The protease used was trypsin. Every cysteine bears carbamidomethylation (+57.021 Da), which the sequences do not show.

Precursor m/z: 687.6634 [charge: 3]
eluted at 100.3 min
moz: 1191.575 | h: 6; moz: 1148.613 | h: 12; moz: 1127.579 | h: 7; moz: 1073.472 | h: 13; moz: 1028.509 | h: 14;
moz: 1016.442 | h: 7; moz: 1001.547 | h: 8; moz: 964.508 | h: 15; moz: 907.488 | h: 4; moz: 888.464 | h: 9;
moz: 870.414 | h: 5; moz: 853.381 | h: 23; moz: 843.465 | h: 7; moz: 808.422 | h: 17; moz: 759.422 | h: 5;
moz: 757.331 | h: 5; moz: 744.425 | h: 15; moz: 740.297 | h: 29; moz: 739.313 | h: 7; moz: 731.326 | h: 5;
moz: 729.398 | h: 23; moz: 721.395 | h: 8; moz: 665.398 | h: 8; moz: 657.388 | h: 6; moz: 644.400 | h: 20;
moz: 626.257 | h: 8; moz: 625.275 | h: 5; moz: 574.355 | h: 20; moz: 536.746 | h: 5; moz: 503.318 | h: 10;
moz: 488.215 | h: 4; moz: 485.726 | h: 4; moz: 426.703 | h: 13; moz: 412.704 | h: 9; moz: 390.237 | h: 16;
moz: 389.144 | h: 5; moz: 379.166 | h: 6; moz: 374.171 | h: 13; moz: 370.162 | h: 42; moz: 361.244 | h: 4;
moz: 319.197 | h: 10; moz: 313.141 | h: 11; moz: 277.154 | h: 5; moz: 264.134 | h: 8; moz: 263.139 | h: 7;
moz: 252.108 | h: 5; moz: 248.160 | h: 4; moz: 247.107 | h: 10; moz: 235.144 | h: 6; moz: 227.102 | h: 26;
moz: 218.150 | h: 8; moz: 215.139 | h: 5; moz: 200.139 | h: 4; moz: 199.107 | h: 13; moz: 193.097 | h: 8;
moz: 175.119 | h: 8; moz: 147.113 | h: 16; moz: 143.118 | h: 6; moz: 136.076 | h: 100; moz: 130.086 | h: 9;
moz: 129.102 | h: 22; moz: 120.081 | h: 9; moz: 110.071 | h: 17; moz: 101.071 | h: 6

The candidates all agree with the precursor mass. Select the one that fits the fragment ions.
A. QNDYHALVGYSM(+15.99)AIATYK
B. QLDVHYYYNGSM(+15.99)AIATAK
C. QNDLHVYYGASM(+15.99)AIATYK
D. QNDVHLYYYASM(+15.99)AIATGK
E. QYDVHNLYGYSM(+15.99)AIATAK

Result: E, QYDVHNLYGYSM(+15.99)AIATAK. b and y ion matches: 1 for A, 8 for B, 4 for C, 4 for D and 13 for E.

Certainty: 0.99
Fragment matches: 147.11 y1, 218.15 y2, 319.20 y3, 390.24 y4, 503.32 y5, 574.36 y6, 721.40 y7, 808.42 y8, 1028.51 y10, 1191.58 y11, 757.33 b6, 379.17 b6 2+, 870.41 b7, 129.10 y1-H2O, 130.09 y1-NH3, 200.14 y2-H2O, 657.39 y7-CH4SO, 744.43 y8-CH4SO, 907.49 y9-CH4SO, 964.51 y10-CH4SO, 1127.58 y11-CH4SO, 389.14 b3-H2O, 488.22 b4-H2O, 625.28 b5-H2O, 626.26 b5-NH3, 313.14 b5-H2O 2+, 739.31 b6-H2O, 740.30 b6-NH3, 370.16 b6-H2O 2+, 853.38 b7-NH3, 426.70 b7-H2O 2+, 1016.44 b8-NH3, 1073.47 b9-NH3, 536.75 b9-H2O 2+, 101.07 a1, 264.13 a2, 252.11 int HN, 277.15 int LY, 110.07 Imm-H, 136.08 Imm-Y
Likely co-fragmented peptide: PEFLEDPSVLTK/2 at m/z 687.86, with 227.10 b2, 248.16 y2, 361.24 y3, 374.17 b3, 644.40 y6, 731.33 b6, 759.42 y7, 888.46 y8, 1001.55 y9, 1148.61 y10